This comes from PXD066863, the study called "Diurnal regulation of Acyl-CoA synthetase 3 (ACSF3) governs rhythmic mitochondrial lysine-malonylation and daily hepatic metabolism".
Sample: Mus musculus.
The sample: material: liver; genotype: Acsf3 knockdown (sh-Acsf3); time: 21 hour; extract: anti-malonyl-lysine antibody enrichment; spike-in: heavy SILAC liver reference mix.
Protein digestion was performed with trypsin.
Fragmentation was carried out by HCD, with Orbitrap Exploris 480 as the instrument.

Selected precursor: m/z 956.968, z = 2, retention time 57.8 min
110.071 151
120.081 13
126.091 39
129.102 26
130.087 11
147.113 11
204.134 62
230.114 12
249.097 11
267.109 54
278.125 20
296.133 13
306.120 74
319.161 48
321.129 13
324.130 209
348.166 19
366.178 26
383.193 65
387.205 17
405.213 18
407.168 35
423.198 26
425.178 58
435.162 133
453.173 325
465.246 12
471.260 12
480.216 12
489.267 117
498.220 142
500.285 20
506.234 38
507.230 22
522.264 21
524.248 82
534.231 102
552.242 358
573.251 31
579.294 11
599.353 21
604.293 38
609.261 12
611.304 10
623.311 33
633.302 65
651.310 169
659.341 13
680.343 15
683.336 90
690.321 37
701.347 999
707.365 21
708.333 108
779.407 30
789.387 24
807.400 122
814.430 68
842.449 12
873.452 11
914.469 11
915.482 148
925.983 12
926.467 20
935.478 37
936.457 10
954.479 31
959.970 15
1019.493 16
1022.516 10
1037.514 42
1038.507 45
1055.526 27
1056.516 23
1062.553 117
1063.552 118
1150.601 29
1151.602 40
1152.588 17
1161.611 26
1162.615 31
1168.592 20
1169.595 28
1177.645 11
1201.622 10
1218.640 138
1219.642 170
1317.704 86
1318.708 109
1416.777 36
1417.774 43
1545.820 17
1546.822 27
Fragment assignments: {"y1 +K": 147.11, "y2 +G": 204.13, "y3 +D": 319.16, "b3 +EGH": 324.13, "b4 +E": 453.17, "b5 +V": 552.24, "b6 +V": 651.31, "b7 +G": 708.33, "b8 +V": 807.40, "b10 +FT": 1055.53, "b11 +I": 1168.59, "y1-H2O": 129.10, "y1-NH3": 130.09, "b3-H2O": 306.12, "b4-H2O": 435.16, "b5-H2O": 534.23, "b6-H2O": 633.30, "b7-H2O": 690.32, "b8-H2O": 789.39, "b9-H2O": 936.46, "b10-H2O": 1037.51, "a3": 296.13, "a4": 425.18, "a5": 524.25, "a6": 623.31, "a8": 779.41, "internal HEV-H2O": 348.17, "internal HEV": 366.18, "internal GVFT": 405.21, "internal GHEV": 423.20, "internal HEVV": 465.25, "immonium H": 110.07, "immonium F": 120.08, "b11 isotope": 1169.60}
Proposed peptide: EGHEVVGVFTIPDK[+86.0004]DGK
Match probability: 0.98
Competing matches: none found
PTMs: malonylation on K14
Theoretical neutral mass: 1911.9214 Da
Matched intensity: 42%
Bond coverage: 11 of 16
Taxon: Mus musculus
Measured neutral mass: 1911.921 Da
Residues whose order the peaks leave open: E1-H3, F9-T10, P12-K14